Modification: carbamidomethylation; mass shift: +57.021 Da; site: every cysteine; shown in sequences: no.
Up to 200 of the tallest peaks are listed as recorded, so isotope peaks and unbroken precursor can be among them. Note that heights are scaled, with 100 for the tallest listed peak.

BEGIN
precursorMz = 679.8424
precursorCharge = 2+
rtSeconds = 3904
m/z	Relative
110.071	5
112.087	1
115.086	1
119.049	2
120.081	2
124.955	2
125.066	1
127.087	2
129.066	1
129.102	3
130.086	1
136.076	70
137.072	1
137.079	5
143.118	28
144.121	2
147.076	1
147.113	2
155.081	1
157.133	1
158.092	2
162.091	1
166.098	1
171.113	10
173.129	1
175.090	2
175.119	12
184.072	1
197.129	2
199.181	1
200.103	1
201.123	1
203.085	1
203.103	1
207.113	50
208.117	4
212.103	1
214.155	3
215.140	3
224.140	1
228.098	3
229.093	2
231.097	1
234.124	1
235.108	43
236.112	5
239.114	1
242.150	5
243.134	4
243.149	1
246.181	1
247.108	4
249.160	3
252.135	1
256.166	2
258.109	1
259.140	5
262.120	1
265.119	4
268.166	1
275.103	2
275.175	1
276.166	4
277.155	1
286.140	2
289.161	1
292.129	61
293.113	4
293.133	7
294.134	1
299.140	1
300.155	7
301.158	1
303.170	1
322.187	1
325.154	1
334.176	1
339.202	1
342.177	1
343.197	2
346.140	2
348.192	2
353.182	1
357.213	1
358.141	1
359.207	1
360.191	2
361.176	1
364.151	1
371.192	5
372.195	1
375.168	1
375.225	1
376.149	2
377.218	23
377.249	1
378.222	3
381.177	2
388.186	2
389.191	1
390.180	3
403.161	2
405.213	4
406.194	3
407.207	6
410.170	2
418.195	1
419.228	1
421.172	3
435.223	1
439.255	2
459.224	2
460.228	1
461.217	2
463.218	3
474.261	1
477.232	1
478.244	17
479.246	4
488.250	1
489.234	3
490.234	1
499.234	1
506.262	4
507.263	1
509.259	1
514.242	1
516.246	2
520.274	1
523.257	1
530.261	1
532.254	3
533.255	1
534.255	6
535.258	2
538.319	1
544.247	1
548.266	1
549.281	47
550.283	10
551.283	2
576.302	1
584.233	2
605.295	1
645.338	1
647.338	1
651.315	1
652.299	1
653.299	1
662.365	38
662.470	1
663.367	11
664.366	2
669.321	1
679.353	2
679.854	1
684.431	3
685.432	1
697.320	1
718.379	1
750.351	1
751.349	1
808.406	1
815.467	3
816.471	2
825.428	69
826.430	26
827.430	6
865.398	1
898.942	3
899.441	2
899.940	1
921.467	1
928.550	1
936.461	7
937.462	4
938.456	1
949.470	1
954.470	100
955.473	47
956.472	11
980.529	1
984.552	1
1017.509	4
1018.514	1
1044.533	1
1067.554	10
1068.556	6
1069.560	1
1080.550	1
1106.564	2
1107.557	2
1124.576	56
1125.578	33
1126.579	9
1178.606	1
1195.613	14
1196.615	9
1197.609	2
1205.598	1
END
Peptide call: YAGIEYIAAMTR
Estimated confidence: very strong, 99%
Calculated mass: 1357.6700 Da | Precursor mass error: +0.2 ppm | Explained intensity: 86% | Cleavages seen: 11 of 11 | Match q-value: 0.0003 | Neutral mass: 1357.670 Da | Order not fixed by the main ion series: none
Fragment annotation:
112.09	Imm-R-NH3
129.07	int AG
136.08	Imm-Y
137.08	Imm-Y 13C
143.12	int GI-CO
144.12	int GI-CO 13C
158.09	y1-NH3
171.11	int GI
175.12	y1
207.11	a2
208.12	a2 13C
215.14	int IE-CO
235.11	b2
236.11	b2 13C
242.15	int AGI
243.13	int IE
249.16	int YI-CO
256.17	int IAA
259.14	y2-NH3
265.12	int EY-CO
275.10	int EY-H2O
276.17	y2
277.16	int YI
292.13	b3
293.11	int EY
293.13	b3 13C
294.13	b3 13C2
300.16	int GIE
301.16	int GIE 13C
348.19	int YIA
371.19	int AGIE
372.20	int AGIE 13C
375.17	int AAMT
377.22	a4
378.22	a4 13C
388.19	int IEY-H2O
389.19	int IEY-H2O 13C
390.18	y3-NH3
405.21	b4
406.19	int IEY
407.21	y3
419.23	int YIAA
461.22	y4-NH3
463.22	int GIEY
477.23	int EYIA
478.24	y4
479.25	y4 13C
506.26	a5
507.26	a5 13C
516.25	b5-H2O
532.25	y5-NH3
533.26	y5-NH3 13C
534.26	b5
535.26	b5 13C
549.28	y5
550.28	y5 13C
551.28	y5 13C2
645.34	y6-NH3
662.37	y6
663.37	y6 13C
664.37	y6 13C2
669.32	a6
697.32	b6
808.41	y7-NH3
825.43	y7
826.43	y7 13C
827.43	y7 13C2
936.46	y8-H2O
937.46	y8-H2O 13C
954.47	y8
955.47	y8 13C
956.47	y8 13C2
1067.55	y9
1068.56	y9 13C
1069.56	y9 13C2
1106.56	y10-H2O
1124.58	y10
1125.58	y10 13C
1126.58	y10 13C2
1195.61	y11
1196.62	y11 13C
1197.61	y11 13C2
Likely also present: AMNNIMPVLEVK, 2+, precursor 679.86. Ions: y1 147.11, b2 203.09, y2 246.18, y3 375.23, y6 684.43, y7 815.47, y8 928.55

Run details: The protease used was trypsin. Mass spectrometer: Orbitrap Exploris 480. Fragmentation method: HCD.